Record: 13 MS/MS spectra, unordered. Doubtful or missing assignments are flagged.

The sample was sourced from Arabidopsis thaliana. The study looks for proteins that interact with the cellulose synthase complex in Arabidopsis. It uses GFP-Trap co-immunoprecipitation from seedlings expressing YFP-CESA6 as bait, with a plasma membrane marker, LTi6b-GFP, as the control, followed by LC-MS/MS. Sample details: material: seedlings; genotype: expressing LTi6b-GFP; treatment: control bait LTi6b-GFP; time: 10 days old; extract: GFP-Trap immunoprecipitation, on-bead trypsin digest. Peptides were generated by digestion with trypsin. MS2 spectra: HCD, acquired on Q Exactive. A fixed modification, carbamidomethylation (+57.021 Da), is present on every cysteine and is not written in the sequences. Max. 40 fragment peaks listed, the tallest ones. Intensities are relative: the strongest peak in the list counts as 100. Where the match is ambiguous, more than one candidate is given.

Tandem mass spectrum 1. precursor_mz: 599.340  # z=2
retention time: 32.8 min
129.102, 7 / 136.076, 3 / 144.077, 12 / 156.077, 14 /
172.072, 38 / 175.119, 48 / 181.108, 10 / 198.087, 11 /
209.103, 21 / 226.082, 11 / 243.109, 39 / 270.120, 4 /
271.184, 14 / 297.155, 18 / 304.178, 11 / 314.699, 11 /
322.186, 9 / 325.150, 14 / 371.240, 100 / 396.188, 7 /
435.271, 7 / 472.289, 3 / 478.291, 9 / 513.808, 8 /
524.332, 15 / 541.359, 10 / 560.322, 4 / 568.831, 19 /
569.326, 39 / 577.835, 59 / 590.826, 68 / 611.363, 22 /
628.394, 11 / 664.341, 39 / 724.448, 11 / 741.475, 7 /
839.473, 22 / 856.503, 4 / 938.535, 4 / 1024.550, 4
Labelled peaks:
175.12	y1
541.36	y4
628.39	y5
314.70	y5(2+)
741.48	y6
371.24	y6(2+)
856.50	y7
478.29	y8(2+)
513.81	y9(2+)
172.07	b1
243.11	b2
524.33	y4-NH3
611.36	y5-NH3
724.45	y6-NH3
839.47	y7-NH3
938.54	y8-NH3
226.08	b2-NH3
325.15	b3-NH3
144.08	a1
590.83	precursor-NH3(2+)
Match: [+43.0058]-QAVDISPLRR, 0.85; or anything else, 0.15
Matched intensity: 60% | Cleavages seen: 7 of 9

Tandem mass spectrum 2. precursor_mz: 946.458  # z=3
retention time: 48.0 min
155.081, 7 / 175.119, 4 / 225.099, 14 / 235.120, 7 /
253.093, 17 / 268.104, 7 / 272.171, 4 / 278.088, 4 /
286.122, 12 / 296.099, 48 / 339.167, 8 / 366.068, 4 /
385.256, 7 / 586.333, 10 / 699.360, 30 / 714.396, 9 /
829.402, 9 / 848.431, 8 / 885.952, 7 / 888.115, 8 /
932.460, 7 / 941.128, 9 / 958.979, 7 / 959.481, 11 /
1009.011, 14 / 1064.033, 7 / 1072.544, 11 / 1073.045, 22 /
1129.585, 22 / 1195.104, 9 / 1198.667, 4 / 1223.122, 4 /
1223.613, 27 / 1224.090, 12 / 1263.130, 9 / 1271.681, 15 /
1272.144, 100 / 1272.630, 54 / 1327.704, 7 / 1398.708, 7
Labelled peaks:
175.12	y1
272.17	y2
385.26	y3
699.36	y12(2+)
958.98	y17(2+)
1072.54	y19(2+)
1223.12	y22(2+)
296.10	b2
1223.61	y10-H2O
1064.03	y19-NH3(2+)
1263.13	y23-NH3(2+)
278.09	b2-H2O
268.10	a2
286.12	int. PGM
959.48	y17(2+) 13C
1073.05	y19(2+) 13C
Match: [+43.0058]-DHPGMIQVFLGSDGVRDVENNELPR, 0.35; or anything else, 0.65

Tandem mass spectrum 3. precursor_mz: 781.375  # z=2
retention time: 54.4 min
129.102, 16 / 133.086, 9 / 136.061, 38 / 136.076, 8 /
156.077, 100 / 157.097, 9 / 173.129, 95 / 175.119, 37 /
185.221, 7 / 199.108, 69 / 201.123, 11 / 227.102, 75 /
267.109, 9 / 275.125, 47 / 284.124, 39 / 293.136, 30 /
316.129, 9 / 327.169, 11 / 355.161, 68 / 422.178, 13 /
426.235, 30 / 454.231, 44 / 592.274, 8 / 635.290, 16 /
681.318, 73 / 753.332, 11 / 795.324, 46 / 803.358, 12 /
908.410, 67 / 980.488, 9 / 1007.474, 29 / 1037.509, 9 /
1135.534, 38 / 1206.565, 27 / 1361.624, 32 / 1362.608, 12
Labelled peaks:
156.08	y1
293.14	y2
422.18	y3
635.29	y5
795.32	y6
908.41	y7
1007.47	y8
1135.53	y10
1361.62	y12
681.32	y12(2+)
201.12	b2
275.13	y2-H2O
173.13	a2
199.11	int. PE-CO
227.10	int. PE
267.11	int. EH
284.12	int. PEG
355.16	int. PEGA
454.23	int. PEGAV
Match: SIPEGAVICNVEHH, 0.99
Matched intensity: 77% | Cleavages seen: 9 of 13 | Protein match: Large ribosomal subunit protein uL2x (RPL8C, Q42064) | Protein positions: 106-119 | Cleavage: one end was not made by the enzyme

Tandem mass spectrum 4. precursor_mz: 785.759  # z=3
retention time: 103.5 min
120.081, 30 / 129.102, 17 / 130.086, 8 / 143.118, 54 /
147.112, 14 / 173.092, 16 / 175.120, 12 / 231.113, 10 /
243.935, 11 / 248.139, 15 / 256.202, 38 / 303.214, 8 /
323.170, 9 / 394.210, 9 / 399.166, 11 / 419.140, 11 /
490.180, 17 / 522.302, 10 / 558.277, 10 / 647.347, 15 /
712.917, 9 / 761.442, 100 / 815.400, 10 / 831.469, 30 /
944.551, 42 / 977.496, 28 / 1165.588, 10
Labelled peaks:
175.12	y1
303.21	y2
647.35	y6
831.47	y8
944.55	y9
712.92	y14(2+)
761.44	y15(2+)
419.14	b3-NH3
490.18	b4-NH3
248.14	a2
323.17	int. PPQ
394.21	int. PPQA
120.08	imm(F)
Match: QFCAVINPPQAAILAIGSAEKR via the M+1 peak, 0.85; or anything else, 0.15
Matched intensity: 55% | Cleavages seen: 7 of 21

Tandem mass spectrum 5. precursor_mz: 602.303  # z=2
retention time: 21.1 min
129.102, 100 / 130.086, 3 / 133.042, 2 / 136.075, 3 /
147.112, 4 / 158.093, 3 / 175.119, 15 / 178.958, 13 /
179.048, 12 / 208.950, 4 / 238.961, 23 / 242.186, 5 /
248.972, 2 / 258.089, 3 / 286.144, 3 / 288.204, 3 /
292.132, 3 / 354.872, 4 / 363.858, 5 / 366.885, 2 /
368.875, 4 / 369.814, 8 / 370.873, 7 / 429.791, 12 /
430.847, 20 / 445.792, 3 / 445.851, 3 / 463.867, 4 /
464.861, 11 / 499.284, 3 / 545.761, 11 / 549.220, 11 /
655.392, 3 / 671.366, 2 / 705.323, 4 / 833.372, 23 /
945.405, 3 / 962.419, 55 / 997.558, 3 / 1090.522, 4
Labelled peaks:
179.05	y1
292.13	y2
549.22	y4
705.32	y5
833.37	y6
962.42	y7
1090.52	y8
545.76	y8(2+)
242.19	b2
499.28	b4
655.39	b5
945.41	y7-NH3
133.04	imm(C(cam))
Match: LKEQRPCLC, 0.99
Matched intensity: 34% | Cleavages seen: 7 of 8 | Cleavage: one end was not made by the enzyme

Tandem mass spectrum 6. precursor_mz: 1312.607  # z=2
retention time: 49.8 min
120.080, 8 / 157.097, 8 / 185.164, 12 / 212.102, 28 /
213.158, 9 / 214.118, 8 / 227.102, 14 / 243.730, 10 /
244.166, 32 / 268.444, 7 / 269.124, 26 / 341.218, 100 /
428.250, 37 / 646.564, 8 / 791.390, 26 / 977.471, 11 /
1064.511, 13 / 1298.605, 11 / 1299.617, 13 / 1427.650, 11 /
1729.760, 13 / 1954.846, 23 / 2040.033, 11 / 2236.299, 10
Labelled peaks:
244.17	y2
341.22	y3
428.25	y4
791.39	y7
977.47	y8
1064.51	y9
1298.61	y11
1427.65	y12
1954.85	y16
213.16	b2
185.16	a2
212.10	int. PN
227.10	int. PE
269.12	int. GPN
120.08	imm(F)
1299.62	y11 13C
Match: VISTGPNPEWDESFSWSFESPPK via the M+1 peak, 0.90
Matched intensity: 83% | Cleavages seen: 10 of 22

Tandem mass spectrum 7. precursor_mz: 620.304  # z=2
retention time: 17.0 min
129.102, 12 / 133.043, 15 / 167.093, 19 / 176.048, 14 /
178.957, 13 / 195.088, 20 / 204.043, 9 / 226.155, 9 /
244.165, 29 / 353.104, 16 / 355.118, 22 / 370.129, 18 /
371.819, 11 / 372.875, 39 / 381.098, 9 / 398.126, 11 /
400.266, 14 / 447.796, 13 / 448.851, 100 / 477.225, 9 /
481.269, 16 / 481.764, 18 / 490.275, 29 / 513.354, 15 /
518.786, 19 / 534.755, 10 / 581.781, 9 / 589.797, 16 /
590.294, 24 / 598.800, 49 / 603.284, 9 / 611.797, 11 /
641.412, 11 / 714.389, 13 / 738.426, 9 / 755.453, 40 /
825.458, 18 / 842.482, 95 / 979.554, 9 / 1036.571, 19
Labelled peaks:
244.17	y2
400.27	y3
513.35	y4
641.41	y5
755.45	y6
842.48	y7
979.55	y8
490.28	y8(2+)
1036.57	y9
518.79	y9(2+)
204.04	b1
398.13	b3
129.10	y1-H2O
226.16	y2-H2O
738.43	y6-NH3
825.46	y7-NH3
481.27	y8-H2O(2+)
481.76	y8-NH3(2+)
176.05	a1
370.13	a3
611.80	precursor-NH3(2+)
167.09	int. GH-CO
195.09	int. GH
133.04	imm(C(cam))
Match: [+43.0058]-CGHSNQLRPK, 0.90
Matched intensity: 57% | Cleavages seen: 8 of 9 | Protein match: Ubiquitin-ribosomal protein eL40z fusion protein (RPL40A, B9DHA6) | Protein positions: 115-124

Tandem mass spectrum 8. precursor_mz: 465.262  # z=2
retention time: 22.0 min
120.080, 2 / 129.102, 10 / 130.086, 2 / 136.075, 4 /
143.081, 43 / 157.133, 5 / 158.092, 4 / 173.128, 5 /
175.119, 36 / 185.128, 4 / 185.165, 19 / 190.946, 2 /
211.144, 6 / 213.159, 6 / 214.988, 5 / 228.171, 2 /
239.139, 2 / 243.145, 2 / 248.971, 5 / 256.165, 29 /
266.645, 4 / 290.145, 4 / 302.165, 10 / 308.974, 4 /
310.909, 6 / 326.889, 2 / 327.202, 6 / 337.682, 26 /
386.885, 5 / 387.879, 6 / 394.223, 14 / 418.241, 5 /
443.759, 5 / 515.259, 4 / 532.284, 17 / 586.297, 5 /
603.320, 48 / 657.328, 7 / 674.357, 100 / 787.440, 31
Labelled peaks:
175.12	y1
290.15	y2
418.24	y3
532.28	y4
266.65	y4(2+)
603.32	y5
302.17	y5(2+)
674.36	y6
337.68	y6(2+)
787.44	y7
394.22	y7(2+)
143.08	b1
256.17	b2
327.20	b3
158.09	y1-NH3
515.26	y4-NH3
586.30	y5-NH3
657.33	y6-NH3
228.17	a2
157.13	int. IA-CO
185.13	int. IA
243.15	int. NK
Match: [+43.0058]-VIAANKDR, 0.90
Matched intensity: 81% | Cleavages seen: 7 of 7

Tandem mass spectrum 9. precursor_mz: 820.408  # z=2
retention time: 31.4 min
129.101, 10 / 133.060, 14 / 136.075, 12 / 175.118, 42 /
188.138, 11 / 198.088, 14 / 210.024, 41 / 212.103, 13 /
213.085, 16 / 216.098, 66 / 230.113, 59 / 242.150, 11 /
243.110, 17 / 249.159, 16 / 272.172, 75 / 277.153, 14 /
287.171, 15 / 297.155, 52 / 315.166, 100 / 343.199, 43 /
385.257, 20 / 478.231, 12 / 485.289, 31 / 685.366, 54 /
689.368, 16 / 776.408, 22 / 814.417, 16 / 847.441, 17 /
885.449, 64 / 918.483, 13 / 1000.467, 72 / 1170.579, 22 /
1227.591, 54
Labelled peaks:
175.12	y1
272.17	y2
385.26	y3
685.37	y6
814.42	y7
885.45	y8
1000.47	y9
1170.58	y11
1227.59	y12
Match: LGQNGGLDAEGNELPR, 0.99
Matched intensity: 40% | Cleavages seen: 9 of 15 | Cleavage: one end was not made by the enzyme

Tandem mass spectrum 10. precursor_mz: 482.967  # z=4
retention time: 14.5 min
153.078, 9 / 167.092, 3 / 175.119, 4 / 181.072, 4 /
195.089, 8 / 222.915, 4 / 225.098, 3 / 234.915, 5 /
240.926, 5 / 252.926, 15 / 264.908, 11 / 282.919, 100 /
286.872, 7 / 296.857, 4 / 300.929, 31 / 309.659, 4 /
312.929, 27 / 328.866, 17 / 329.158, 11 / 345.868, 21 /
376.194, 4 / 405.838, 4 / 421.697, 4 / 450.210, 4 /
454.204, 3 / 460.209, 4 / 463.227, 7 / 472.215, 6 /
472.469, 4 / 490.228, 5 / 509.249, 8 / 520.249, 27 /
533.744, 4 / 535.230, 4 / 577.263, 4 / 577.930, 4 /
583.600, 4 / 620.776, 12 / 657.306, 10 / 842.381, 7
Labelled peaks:
175.12	y1
376.19	y4
463.23	y5
520.25	y6
657.31	y7
329.16	y7(2+)
842.38	y9
421.70	y9(2+)
490.23	y10(2+)
533.74	y11(2+)
577.26	y12(2+)
620.78	y13(2+)
583.60	y19(3+)
181.07	b1
535.23	b11-H2O(2+)
153.08	a1
460.21	int. HGQH
Match: [+43.0058]-HGSGLGHSSSHGQHGSGSGR, 0.50; or anything else, 0.50

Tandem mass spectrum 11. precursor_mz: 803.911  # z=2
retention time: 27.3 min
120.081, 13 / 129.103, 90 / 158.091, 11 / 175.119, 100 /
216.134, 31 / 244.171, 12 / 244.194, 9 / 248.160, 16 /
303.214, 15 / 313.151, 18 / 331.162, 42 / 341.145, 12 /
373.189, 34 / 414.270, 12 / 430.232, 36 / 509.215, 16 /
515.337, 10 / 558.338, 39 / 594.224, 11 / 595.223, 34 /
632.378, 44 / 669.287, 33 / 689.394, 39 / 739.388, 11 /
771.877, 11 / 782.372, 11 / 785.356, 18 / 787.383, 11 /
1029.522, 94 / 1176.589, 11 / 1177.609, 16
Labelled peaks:
248.16	y2
689.39	y6
1029.52	y10
1176.59	y11
216.13	b2
331.16	b3
430.23	b4
129.10	y1-H2O
787.38	y7-NH3
313.15	b3-H2O
341.15	int. PAGD
373.19	int. FPAG
120.08	imm(F)
Match: SKDVFPAGDQAEITK via the M+1 peak, 0.90
Matched intensity: 52% | Cleavages seen: 6 of 14

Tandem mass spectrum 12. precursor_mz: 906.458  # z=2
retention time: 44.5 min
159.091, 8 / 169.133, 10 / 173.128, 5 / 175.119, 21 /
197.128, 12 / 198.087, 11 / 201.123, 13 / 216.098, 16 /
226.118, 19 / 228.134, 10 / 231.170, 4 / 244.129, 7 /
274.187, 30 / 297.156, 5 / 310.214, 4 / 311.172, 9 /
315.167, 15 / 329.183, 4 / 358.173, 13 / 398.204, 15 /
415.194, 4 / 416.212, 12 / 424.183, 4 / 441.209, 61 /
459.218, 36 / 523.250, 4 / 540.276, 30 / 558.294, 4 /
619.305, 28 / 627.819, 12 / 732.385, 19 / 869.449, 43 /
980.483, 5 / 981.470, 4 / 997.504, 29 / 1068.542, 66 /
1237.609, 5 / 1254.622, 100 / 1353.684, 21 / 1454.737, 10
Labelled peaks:
175.12	y1
274.19	y2
619.31	y5
732.39	y6
869.45	y7
997.50	y8
1068.54	y9
1254.62	y10
627.82	y10(2+)
1353.68	y11
1454.74	y12
244.13	b2
358.17	b3
459.22	b4
558.29	b5
980.48	y8-NH3
1237.61	y10-NH3
226.12	b2-H2O
441.21	b4-H2O
540.28	b5-H2O
173.13	int. TV-CO
198.09	int. NT-H2O
201.12	int. TV
216.10	int. NT
228.13	int. LN
297.16	int. NTV-H2O
311.17	int. LNT-H2O
315.17	int. NTV
329.18	int. LNT
159.09	imm(W)
Match: [+43.0058]-SLNTVWAQHLSEEVR, 0.90
Matched intensity: 90% | Cleavages seen: 11 of 14

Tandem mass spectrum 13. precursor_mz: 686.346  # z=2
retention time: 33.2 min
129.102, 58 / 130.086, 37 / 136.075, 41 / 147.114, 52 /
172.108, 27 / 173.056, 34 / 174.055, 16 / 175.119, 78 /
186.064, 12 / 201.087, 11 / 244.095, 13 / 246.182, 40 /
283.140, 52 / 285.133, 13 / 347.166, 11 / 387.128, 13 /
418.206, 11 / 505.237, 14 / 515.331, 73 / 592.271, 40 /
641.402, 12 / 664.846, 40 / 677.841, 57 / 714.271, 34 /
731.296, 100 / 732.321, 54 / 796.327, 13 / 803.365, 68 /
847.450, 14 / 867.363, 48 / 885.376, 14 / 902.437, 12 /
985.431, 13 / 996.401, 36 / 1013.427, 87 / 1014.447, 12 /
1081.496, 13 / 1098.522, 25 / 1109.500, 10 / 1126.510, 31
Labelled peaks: nothing assigned
Match: no confident match